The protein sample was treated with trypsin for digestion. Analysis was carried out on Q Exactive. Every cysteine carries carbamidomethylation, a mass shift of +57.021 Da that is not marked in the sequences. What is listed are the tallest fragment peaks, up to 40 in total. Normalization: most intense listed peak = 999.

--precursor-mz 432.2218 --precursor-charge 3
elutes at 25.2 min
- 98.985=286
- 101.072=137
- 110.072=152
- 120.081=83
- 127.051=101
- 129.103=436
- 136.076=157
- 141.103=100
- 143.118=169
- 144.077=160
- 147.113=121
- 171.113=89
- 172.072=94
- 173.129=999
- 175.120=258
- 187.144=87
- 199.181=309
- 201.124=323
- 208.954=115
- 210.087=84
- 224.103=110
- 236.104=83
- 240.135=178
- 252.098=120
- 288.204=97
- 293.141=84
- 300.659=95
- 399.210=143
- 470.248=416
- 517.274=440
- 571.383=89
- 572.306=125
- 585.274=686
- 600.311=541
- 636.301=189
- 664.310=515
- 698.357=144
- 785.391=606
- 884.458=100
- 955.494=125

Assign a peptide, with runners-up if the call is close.
NGPAAVSIDASHR - very strong, 99%

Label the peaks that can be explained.
  175.120 y1+
  399.210 y3+
  470.248 y4+
  585.274 y5+
  293.141 y5++
  698.357 y6+
  785.391 y7+
  884.458 y8+
  955.494 y9+
  172.072 b2+
  252.098 b3-NH3+
  144.077 a2+
  240.135 int. PAA
  110.072 imm(H)